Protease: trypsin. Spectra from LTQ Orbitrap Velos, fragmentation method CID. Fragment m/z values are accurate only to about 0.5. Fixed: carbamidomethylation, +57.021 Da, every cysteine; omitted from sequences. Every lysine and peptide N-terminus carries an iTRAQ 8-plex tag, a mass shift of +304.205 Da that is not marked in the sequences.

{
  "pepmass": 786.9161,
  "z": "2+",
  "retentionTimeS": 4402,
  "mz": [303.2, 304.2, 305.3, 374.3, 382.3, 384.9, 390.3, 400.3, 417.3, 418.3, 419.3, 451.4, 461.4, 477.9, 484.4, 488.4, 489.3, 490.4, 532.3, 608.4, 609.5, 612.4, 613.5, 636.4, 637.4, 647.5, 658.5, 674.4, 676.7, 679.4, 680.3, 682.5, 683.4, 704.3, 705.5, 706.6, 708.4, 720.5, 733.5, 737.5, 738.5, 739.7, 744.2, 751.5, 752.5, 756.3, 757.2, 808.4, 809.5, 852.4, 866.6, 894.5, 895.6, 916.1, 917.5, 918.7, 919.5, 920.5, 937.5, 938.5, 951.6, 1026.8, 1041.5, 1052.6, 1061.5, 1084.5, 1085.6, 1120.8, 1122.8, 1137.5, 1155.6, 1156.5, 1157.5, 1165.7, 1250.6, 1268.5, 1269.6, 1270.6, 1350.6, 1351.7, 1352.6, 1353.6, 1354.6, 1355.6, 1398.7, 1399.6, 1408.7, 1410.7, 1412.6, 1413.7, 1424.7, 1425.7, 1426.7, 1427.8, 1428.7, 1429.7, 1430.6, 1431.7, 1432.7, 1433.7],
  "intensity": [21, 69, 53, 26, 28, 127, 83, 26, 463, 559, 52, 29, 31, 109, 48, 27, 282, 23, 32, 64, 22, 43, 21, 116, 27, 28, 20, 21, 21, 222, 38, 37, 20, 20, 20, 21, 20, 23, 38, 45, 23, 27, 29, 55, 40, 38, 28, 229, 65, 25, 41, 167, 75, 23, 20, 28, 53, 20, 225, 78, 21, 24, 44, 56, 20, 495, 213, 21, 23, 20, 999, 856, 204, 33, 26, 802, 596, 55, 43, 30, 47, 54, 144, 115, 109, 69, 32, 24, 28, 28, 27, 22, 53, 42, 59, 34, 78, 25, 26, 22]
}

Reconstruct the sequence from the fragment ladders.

The precursor m/z of 786.9161 at charge 2+ translates to a neutral mass of 1571.818 Da.

y series from the C-terminal end, starting value H2O + H+ (19.018):
y2 304.2: +285.2 = possibly E + R, or V + W
y3 417.3: +113.1 = L/I
y4 532.3: +115.0 = D
y5 679.4: +147.1 = F
y6 808.4: +129.0 = E
y7 937.5: +129.1 = E
y8 1084.5: +147.0 = F
y9 1155.6: +71.1 = A
MH+ minus the last y ion: 417.2 = L/I with the terminal +304.21

Reading the b ions from the N-terminus, with a proton (1.007) as the start:
b1 418.3: +417.3 = L/I with the terminal +304.21
b2 489.3: +71.0 = A
b3 636.4: +147.1 = F
b5 894.5: +258.1 = a gap consistent with E + E
b? 1398.7: +504.2 = a gap of unknown composition
MH+ minus water minus the last b ion: 156.1 = R

b 1398.7 plus y 304.2 differs from the neutral mass plus two protons by 129.1 = E

Calculated mass 1571.814 Da; matched peptide LAFEEFDLER. The mass differences alone cannot distinguish L from I.

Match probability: 0.99
Fragment assignments: y2 (304.2), y3 (417.3), y4 (532.3), y5 (679.4), y6 (808.4), y7 (937.5), y8 (1084.5), y9 (1155.6), b1 (418.3), b2 (489.3), b3 (636.4), b5 (894.5), b9 (1398.7), y7-H2O (919.5), y9-H2O (1137.5), a1 (390.3), a2 (461.4), a3 (608.4), a4 (737.5), b1 isotope (419.3), b2 isotope (490.4), b3 isotope (637.4), y5 isotope (680.3), y6 isotope (809.5), b5 isotope (895.6), y7 isotope (938.5), y8 isotope (1085.6), b9 isotope (1399.6)